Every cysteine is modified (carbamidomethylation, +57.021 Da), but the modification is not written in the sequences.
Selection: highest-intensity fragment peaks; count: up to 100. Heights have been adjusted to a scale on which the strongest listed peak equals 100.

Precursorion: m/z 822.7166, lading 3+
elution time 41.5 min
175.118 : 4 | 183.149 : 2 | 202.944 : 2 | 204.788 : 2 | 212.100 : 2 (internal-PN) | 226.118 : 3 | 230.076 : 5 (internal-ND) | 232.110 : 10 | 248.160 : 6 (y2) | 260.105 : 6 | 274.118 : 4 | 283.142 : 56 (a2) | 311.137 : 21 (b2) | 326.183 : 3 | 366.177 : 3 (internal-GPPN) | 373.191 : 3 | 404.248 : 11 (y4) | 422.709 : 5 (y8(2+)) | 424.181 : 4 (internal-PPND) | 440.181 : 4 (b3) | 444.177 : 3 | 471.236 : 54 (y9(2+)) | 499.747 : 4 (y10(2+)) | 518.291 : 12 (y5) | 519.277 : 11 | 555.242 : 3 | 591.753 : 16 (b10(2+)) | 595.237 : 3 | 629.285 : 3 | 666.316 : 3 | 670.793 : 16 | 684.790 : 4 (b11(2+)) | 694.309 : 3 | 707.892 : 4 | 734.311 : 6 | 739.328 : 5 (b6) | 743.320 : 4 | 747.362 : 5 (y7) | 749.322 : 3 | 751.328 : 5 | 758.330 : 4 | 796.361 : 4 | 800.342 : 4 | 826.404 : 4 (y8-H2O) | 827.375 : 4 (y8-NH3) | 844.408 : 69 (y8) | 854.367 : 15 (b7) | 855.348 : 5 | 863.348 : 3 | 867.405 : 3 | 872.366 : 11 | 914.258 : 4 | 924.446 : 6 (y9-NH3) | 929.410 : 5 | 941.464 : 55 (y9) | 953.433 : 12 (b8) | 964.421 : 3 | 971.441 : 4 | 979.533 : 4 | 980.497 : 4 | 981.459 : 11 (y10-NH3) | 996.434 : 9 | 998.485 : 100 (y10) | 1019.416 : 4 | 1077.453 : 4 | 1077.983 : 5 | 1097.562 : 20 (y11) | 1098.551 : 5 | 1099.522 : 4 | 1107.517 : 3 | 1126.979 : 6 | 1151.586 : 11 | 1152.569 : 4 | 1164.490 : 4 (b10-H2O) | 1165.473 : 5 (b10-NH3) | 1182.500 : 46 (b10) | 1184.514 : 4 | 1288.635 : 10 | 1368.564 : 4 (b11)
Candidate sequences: {"YFENGKDVNDWVGPPNDNGVTK at M+1": 0.90}
Molecular formula: C109H157N29O37
Matched intensity: 71%
Cleavages seen: 14 of 21
Observed mass: 2465.128 Da (M+1 peak)

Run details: Species sampled: Homo sapiens. Experimental condition: material: urine; method: MStern blot, Q Exactive, 75 min gradient, DDA. Proteins were cut into peptides with trypsin. Fragmentation was carried out by HCD.